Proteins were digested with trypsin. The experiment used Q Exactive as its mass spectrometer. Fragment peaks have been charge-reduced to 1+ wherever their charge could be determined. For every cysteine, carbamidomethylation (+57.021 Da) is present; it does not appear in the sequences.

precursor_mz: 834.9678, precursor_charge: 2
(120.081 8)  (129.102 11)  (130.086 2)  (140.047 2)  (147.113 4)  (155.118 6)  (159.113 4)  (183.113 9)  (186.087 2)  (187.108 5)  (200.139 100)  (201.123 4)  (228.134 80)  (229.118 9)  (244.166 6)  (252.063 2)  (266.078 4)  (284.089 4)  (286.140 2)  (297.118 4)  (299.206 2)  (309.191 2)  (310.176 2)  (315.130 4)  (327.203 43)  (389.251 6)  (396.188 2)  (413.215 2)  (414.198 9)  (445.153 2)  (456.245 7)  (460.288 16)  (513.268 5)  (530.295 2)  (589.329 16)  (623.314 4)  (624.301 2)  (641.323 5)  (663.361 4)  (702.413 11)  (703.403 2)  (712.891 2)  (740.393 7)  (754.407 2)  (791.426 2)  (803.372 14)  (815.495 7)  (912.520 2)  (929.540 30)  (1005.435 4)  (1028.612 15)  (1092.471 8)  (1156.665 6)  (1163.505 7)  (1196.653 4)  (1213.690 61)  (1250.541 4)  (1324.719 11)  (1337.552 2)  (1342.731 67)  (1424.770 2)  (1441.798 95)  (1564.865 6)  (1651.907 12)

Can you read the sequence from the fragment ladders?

The precursor has m/z 834.9678 and charge 2+, which gives a neutral mass of 1667.921 Da.

y ions in order from the C-terminus, measured from water plus a proton (19.018):
y1 147.113: +128.095 = K
y3 389.251: +242.138 = possibly E + L/I, or K + N (order not shown)
y4 460.288: +71.037 = A
y5 589.329: +129.041 = E
y6 702.413: +113.084 = L/I
y7 815.495: +113.082 = L/I
y8 929.540: +114.045 = N
y9 1028.612: +99.072 = V
y10 1156.665: +128.053 = Q
y11 1213.690: +57.025 = G
y12 1342.731: +129.041 = E
y13 1441.798: +99.067 = V
Intact peptide (MH+) less the final y ion: 227.13 = possibly A + R, or L/I + N, or Q + V (order not shown)

From the N-terminus, the b series, with one proton (1.007) as its origin:
b2 228.134: +227.127 = possibly A + R, or L/I + N, or Q + V (order not shown)
b3 327.203: +99.069 = V
b4 456.245: +129.042 = E
b5 513.268: +57.023 = G
b6 641.323: +128.055 = Q
b7 740.393: +99.070 = V

Together the steps give (227.127 Da)VEGQVNLLEA(242.138 Da)K, with each open stretch written as its mass. Each L may be isoleucine.

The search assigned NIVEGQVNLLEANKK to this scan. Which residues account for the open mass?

NI weighs 227.127, for the gap of 227.127.
NK weighs 242.138, for the gap of 242.138.
The peptide's calculated mass is 1667.921 Da.

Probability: 0.99
Peaks accounted for: a2 at 200.139, y13 at 1441.798, b2 at 228.134, y12 at 1342.731, y11 at 1213.690, b3 at 327.203, y8 at 929.540, y4 at 460.288, y5 at 589.329, y9 at 1028.612, y6 at 702.413, y12-H2O at 1324.719, y1-H2O at 129.102, int VE at 229.118, int VEGQ at 414.198, b4 at 456.245, y7 at 815.495, b7 at 740.393, y3 at 389.251, y10 at 1156.665, b6 at 641.323, b5 at 513.268, y1 at 147.113, int VE-CO at 201.123, y11-NH3 at 1196.653, int EGQ at 315.130, y12-NH3++ at 663.361, int EGQ-H2O at 297.118, b6-H2O at 623.314, y8-NH3 at 912.520, int GQ at 186.087, a3 at 299.206, y13-NH3 at 1424.770, y13-NH3++ at 712.891, b3-H2O at 309.191, b3-NH3 at 310.176, b6-NH3 at 624.301, y1-NH3 at 130.086, int VEG at 286.140